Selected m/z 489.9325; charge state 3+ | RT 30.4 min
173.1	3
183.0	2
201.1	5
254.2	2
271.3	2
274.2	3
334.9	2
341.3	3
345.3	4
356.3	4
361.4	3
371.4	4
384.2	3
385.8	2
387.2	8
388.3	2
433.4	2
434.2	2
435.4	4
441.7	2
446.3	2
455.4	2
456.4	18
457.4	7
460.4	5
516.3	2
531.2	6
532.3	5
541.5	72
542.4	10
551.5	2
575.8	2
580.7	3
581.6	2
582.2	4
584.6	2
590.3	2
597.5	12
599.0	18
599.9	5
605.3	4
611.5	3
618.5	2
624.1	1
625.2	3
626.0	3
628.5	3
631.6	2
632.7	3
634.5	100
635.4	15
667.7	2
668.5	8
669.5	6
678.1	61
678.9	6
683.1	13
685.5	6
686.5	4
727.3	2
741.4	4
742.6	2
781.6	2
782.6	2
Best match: ISADPDKPLADGIR (high, 99%)
Modified residues: none | Elemental formula: C63H106N18O22 | Monoisotopic mass: 1466.7729 Da | Error: +1.9 ppm | Bond coverage: 8 of 13 | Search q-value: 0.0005 | Taxon: Homo sapiens | Specificity: one end was not made by the enzyme | Order taken from the database: P5-D6, P8-L9, A10-D11, G12-R14
Assignments:
201.1  b_2
254.2  b_3-H2O
345.3  y_3
387.2  b_4
388.3  b_4 M+1
435.4  y_8²⁺
456.4  a_5
531.2  y_5
541.5  y_10²⁺
599.0  y_11²⁺
634.5  y_12²⁺
678.1  y_13²⁺
727.3  b_7
741.4  y_7
742.6  y_7 M+1

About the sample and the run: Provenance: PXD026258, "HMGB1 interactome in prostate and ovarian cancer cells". The biological source of the sample is Homo sapiens. Affinity purification-mass spectrometry was used to map the HMGB1 interactome in prostate (PC-3) and ovarian (SKOV-3) cancer cell lines, from whole cell lysates and from nuclear and cytoplasmic extracts, each with an isotype IgG control. A THOC5 immunoprecipitation from PC-3 cells tested the link between the THOC and septin complexes. Digestion of the proteins employed trypsin. Acquisition: CID on LTQ Orbitrap Velos. Fragment m/z values are accurate only to about 0.5.